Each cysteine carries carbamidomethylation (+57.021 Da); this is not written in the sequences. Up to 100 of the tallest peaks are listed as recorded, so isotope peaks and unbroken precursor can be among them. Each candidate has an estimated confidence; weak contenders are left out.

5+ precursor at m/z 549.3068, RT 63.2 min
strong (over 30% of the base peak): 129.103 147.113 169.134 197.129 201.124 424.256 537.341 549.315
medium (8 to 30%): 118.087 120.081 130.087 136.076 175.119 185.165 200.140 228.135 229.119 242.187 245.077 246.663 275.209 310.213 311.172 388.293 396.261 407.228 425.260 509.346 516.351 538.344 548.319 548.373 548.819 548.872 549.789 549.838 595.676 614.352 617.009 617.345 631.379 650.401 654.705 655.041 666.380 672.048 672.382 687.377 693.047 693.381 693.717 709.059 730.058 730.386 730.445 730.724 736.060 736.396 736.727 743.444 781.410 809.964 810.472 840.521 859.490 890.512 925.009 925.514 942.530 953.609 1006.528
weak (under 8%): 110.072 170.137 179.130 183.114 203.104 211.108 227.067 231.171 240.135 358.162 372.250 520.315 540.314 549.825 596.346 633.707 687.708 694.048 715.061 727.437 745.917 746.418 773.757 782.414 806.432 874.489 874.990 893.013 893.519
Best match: PVINIEDLTEKDKLKM[Oxidation]EVDQLKK 99%
Mods: oxidation on M16
Chemical formula: C120H208N30O40S
Error: +3.3 ppm
Share of listed intensity explained: 70%
Bonds covered: 18 of 22
Annotated peaks:
| m/z | ion |
|---|---|
| 129.103 | y1-H2O |
| 130.087 | y1-NH3 |
| 147.113 | y1 |
| 169.134 | a2 |
| 170.137 | a2 isotope |
| 197.129 | b2 |
| 200.140 | internal IN-CO |
| 201.124 | internal DL-CO |
| 227.067 | internal ED-H2O |
| 228.135 | internal IN |
| 229.119 | internal DL |
| 242.187 | internal KL |
| 245.077 | internal ED |
| 275.209 | y2 |
| 310.213 | b3 |
| 358.162 | internal IED |
| 388.293 | y3 |
| 396.261 | a4 |
| 407.228 | b4-NH3 |
| 424.256 | b4 |
| 425.260 | b4 isotope |
| 509.346 | a5 |
| 516.351 | y4 |
| 520.315 | b5-NH3 |
| 537.341 | b5 |
| 538.344 | b5 isotope |
| 540.314 | y13(3+) |
| 614.352 | y5-NH3 |
| 617.009 | y15(3+) |
| 617.345 | y15(3+) isotope |
| 631.379 | y5 |
| 654.705 | y16(3+) |
| 655.041 | y16(3+) isotope |
| 666.380 | b6 |
| 693.047 | y17(3+) |
| 693.381 | y17(3+) isotope |
| 693.717 | y17(3+) 2nd isotope |
| 694.048 | y17(3+) 3rd isotope |
| 730.445 | y6 |
| 736.060 | y18(3+) |
| 736.396 | y18(3+) isotope |
| 736.727 | y18(3+) 2nd isotope |
| 745.917 | y12(2+) |
| 746.418 | y12(2+) isotope |
| 773.757 | y19(3+) |
| 781.410 | b7 |
| 782.414 | b7 isotope |
| 809.964 | y13(2+) |
| 810.472 | y13(2+) isotope |
| 859.490 | y7 |
| 874.489 | y14(2+) |
| 874.990 | y14(2+) isotope |
| 893.013 | y15-CH4SO(2+) |
| 893.519 | y15-CH4SO(2+) isotope |
| 925.009 | y15(2+) |
| 925.514 | y15(2+) isotope |
| 942.530 | y8-CH4SO |
| 1006.528 | y8 |

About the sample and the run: Sample source (organism): Homo sapiens. Sample details: clinical group: histologically normal; time: adult; material: retina; extract: SDS-PAGE gel protein fractionation; method: gel fractionation, LTQ Orbitrap Elite; fraction: 22. Enzyme: trypsin. Peptides were fragmented with HCD.